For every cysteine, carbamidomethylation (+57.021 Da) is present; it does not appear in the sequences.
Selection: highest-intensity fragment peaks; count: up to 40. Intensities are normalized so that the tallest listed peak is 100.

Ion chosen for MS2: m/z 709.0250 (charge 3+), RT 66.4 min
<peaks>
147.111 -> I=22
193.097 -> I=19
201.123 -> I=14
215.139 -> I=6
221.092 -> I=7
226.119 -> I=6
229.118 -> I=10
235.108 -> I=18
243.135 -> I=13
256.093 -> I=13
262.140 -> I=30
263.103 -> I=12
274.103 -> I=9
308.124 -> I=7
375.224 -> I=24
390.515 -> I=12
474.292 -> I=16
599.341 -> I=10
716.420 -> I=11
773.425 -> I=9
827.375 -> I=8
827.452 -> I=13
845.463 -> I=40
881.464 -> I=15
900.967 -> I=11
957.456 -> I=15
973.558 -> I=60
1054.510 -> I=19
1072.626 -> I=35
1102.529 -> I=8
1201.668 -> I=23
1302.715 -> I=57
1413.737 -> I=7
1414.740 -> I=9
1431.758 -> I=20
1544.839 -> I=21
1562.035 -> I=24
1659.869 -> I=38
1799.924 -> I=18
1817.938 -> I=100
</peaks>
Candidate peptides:
  SGYGTDLETEVKELEVLDK (prob. 99%)
Formula: C92H149N21O36; Theoretical neutral mass: 2124.0474 Da
Assignments:
mz,ion
147.111,y1
262.140,y2
375.224,y3
474.292,y4
716.420,y6
845.463,y7
973.558,y8
1072.626,y9
1201.668,y10
1302.715,y11
1431.758,y12
1544.839,y13
1659.869,y14
1817.938,y16
308.124,b3
827.452,y7-H2O
1413.737,y12-H2O
1414.740,y12-NH3
1799.924,y16-H2O
900.967,y16-NH3 2+
193.097,int GY-CO
201.123,int DL-CO
215.139,int LE-CO
221.092,int GY
229.118,int DL
243.135,int LE
256.093,int GTD-H2O
274.103,int GTD

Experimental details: Experimental condition: organism: Treponema phagedenis; material: cell pellet. The enzyme used for digestion was trypsin. Instrument: Q Exactive.